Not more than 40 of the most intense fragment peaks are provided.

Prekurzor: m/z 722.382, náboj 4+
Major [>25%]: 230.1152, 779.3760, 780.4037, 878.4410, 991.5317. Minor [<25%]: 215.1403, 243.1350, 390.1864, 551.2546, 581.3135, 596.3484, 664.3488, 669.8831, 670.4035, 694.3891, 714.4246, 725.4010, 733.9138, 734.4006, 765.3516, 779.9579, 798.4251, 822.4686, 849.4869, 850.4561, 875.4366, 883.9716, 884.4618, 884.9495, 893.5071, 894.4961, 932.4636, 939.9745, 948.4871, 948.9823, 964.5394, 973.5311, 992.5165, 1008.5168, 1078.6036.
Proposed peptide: LGEHNIDVLEGNEQFINAAKIITHPN
Est. probability: 0.99
PTMs: none; Formula: C127H200N36O41; Calculated monoisotopic mass: 2885.4672 Da; Explained intensity: 70%; Bond coverage: 17 of 25; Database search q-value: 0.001; Protein: Trypsin (P00761); Protein's organism: Sus scrofa; Residues whose order the peaks leave open: L1-N5, G11-N12, I22-H24, P25-N26
Peak assignments:
int. IT 215.1403
y2 230.1152
int. LE 243.1350
b7²⁺ 390.1864
b5 551.2546
y5 581.3135
y11²⁺ 596.3484
b6 664.3488
y12²⁺ 669.8831
y6 694.3891
y13-NH3²⁺ 725.4010
y13²⁺ 733.9138
b7 779.3760
y14²⁺ 798.4251
y7 822.4686
y16-NH3²⁺ 875.4366
b8 878.4410
y16²⁺ 883.9716
y8 893.5071
y17-NH3²⁺ 939.9745
y17²⁺ 948.4871
y17²⁺ M+1 948.9823
y9 964.5394
b9 991.5317
y10 1078.6036

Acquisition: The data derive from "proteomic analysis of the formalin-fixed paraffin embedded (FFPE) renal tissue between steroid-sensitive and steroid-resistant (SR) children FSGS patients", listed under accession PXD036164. Source organism: Homo sapiens. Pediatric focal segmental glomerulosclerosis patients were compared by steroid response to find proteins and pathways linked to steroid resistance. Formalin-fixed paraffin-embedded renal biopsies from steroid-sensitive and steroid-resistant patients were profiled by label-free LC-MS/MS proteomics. Conditions of this sample: material: kidney biopsy, formalin-fixed paraffin-embedded; clinical group: focal segmental glomerulosclerosis (children). The peptides result from digestion with trypsin. Acquired on Q Exactive HF with HCD.